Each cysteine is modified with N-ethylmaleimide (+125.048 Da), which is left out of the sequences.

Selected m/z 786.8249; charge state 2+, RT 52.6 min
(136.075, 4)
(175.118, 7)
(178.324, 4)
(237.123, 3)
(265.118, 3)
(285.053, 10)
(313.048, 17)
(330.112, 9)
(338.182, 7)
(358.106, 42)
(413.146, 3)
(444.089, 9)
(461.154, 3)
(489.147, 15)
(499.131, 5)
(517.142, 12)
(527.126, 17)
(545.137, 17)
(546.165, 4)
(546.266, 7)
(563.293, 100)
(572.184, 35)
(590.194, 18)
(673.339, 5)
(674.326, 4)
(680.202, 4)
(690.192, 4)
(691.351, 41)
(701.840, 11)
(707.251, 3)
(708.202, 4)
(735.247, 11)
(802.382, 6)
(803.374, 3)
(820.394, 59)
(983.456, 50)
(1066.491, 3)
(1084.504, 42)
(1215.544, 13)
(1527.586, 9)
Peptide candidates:
#1 CEMTYEQPQYR - 99%
PTMs: only the fixed ones
Bond coverage: 8 of 10
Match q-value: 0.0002
Observed mass: 1571.635 Da
Peak annotations:
(136.075, 4) "imm Y"
(175.118, 7) "y1"
(178.324, 4) "unassigned"
(237.123, 3) "int TY-CO"
(265.118, 3) "int TY"
(285.053, 10) "unassigned"
(313.048, 17) "unassigned"
(330.112, 9) "a2"
(338.182, 7) "y2"
(358.106, 42) "b2"
(413.146, 3) "unassigned"
(444.089, 9) "unassigned"
(461.154, 3) "a3"
(489.147, 15) "b3"
(499.131, 5) "unassigned"
(517.142, 12) "unassigned"
(527.126, 17) "unassigned"
(545.137, 17) "unassigned"
(546.165, 4) "unassigned"
(546.266, 7) "y4-NH3"
(563.293, 100) "y4"
(572.184, 35) "b4-H2O"
(590.194, 18) "b4"
(673.339, 5) "unassigned"
(674.326, 4) "y5-NH3"
(680.202, 4) "unassigned"
(690.192, 4) "unassigned"
(691.351, 41) "y5"
(701.840, 11) "unassigned"
(707.251, 3) "unassigned"
(708.202, 4) "unassigned"
(735.247, 11) "b5-H2O"
(802.382, 6) "y6-H2O"
(803.374, 3) "y6-NH3"
(820.394, 59) "y6"
(983.456, 50) "y7"
(1066.491, 3) "y8-H2O"
(1084.504, 42) "y8"
(1215.544, 13) "y9"
(1527.586, 9) "unassigned"

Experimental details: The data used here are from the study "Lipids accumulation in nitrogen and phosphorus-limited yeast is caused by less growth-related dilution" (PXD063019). Organisms in this study: Yarrowia lipolytica and Rhodotorula toruloides. The protease here was trypsin. How were the ions fragmented? By HCD.